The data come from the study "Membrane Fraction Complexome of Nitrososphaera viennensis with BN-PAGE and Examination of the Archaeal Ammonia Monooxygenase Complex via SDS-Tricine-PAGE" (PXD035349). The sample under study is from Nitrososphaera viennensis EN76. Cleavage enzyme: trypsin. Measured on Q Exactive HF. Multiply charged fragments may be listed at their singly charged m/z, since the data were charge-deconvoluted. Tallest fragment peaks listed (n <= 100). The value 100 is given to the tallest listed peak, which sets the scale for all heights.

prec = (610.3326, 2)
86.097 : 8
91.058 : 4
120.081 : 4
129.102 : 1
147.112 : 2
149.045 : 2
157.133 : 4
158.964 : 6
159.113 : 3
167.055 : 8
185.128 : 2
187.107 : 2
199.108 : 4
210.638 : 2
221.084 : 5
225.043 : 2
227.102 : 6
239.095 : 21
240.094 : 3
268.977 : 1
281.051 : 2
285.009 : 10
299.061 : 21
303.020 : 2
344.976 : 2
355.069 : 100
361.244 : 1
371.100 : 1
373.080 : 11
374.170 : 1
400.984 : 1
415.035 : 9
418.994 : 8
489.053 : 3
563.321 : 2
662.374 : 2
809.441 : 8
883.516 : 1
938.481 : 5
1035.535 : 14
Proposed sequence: ALPEFSVDTIK
Confidence: confident, 99%
Modifications: none
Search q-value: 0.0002
From protein: 3-isopropylmalate dehydrogenase (leuB, A0A060HEI4)
Protein positions: 55-65
Organism: Nitrososphaera viennensis
Neutral mass: 1218.651 Da
Residues whose order the peaks leave open: A1-L2, S6-D8, T9-I10
Ion assignments: immonium L/I 86.10, immonium F 120.08, y(1)-H2O 129.10, y(1) 147.11, a(2) 157.13, b(2) 185.13, y(3) 361.24, y(6) 662.37, y(7) 809.44, y(8) 938.48, y(9) 1035.54